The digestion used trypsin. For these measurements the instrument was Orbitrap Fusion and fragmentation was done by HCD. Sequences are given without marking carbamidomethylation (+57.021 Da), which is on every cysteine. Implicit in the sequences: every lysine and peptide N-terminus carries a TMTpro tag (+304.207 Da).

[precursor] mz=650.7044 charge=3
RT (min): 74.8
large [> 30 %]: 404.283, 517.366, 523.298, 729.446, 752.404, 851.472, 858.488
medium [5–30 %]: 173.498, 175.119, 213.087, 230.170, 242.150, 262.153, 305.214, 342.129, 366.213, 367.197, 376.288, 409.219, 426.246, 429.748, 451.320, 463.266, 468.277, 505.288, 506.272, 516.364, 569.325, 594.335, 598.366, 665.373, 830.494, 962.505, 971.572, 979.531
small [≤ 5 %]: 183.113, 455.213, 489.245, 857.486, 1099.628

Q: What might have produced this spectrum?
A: VLPDELQVSAAPPGPR (confidence 0.99)

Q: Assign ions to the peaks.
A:
mz,ion
175.119,y1+
213.087,int(PD)
242.150,int(LQ)
262.153,y5++
305.214,tag ion
342.129,int(PDE)
376.288,a1+
404.283,b1+
409.219,y4-NH3+
426.246,y4+
455.213,int(LPDE)
506.272,y5-NH3+
517.366,b2+
523.298,y5+
594.335,y6+
665.373,y7+
729.446,b4+
752.404,y8+
830.494,a5+
851.472,y9+
858.488,b5+
962.505,y10-NH3+
971.572,b6+
979.531,y10+
1099.628,b7+

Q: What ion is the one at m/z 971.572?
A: You are looking at b6+ at m/z 971.572, which corresponds to the first 6 residues (VLPDEL), charge 1+.

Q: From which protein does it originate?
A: Immunoglobulin superfamily member 8 (Igsf8, A0A8I6ANQ3), residues 196 to 211.

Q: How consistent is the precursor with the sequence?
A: Against the calculated m/z of 650.7042, the error is +0.4 ppm.

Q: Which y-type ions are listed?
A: y1, y4, y5, y6, y7, y8, y9 and y10.